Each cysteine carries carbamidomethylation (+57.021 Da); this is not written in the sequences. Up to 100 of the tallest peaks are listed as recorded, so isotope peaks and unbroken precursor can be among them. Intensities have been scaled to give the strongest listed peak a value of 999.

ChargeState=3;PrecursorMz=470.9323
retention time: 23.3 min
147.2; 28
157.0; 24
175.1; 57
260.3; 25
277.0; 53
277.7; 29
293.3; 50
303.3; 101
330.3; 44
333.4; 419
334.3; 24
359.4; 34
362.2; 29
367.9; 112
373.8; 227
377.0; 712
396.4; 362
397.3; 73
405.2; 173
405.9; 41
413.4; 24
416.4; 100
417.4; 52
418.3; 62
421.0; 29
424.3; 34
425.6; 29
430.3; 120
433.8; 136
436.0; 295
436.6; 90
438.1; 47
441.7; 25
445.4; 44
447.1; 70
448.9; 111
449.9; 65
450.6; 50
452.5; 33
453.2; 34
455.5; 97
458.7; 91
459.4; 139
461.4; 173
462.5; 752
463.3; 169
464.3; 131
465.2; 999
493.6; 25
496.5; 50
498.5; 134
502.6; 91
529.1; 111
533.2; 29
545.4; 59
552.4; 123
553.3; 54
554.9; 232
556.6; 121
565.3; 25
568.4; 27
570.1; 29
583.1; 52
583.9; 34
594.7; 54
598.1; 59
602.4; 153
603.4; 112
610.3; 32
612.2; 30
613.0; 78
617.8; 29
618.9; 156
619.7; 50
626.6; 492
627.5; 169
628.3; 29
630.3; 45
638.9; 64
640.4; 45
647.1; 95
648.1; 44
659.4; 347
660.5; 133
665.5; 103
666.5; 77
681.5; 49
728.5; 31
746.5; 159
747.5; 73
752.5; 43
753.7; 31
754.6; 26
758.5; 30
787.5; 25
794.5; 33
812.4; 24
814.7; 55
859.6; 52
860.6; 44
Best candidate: RVPAQLSGGELQR (confidence 0.99)
Modifications: none | Elemental formula: C59H103N21O19 | Calculated monoisotopic mass: 1409.7739 Da | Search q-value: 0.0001 | Order not shown by the fragments: R1-A4
Explained peaks: y1+ (175.1), y2+ (303.3), b6++ (333.4), b7-H2O++ (367.9), y7++ (373.8), b7++ (377.0), b8-H2O++ or a4+ (396.4), b8++ (405.2), y3+ (416.4), b4+ (424.3), y8++ (430.3), b9++ (433.8), parent-H2O+++ (465.2), b10++ (498.5), y4+ (545.4), b5+ (552.4), b5+ M+1 (553.3), b11++ (554.9), y5+ (602.4), b12++ or y12-H2O++ (618.9), y6+ (659.4), y6+ M+1 (660.5), b6+ (665.5), y7+ (746.5), y7+ M+1 (747.5), b7+ (752.5), y8+ (859.6)

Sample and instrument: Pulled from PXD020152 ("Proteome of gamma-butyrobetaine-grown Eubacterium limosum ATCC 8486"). Sample organism: Eubacterium limosum. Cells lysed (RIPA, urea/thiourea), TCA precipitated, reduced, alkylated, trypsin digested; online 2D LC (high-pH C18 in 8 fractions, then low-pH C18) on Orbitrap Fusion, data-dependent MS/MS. Experimental condition: strain: ATCC 8486; genome: CP019962.1; material: cells; treatment: gamma-butyrobetaine as growth substrate; dose: 50 mM; medium: defined anaerobic low salt medium. Digested with trypsin. Instrument = Orbitrap Fusion. The fragment scans are low resolution (about ±0.5 m/z).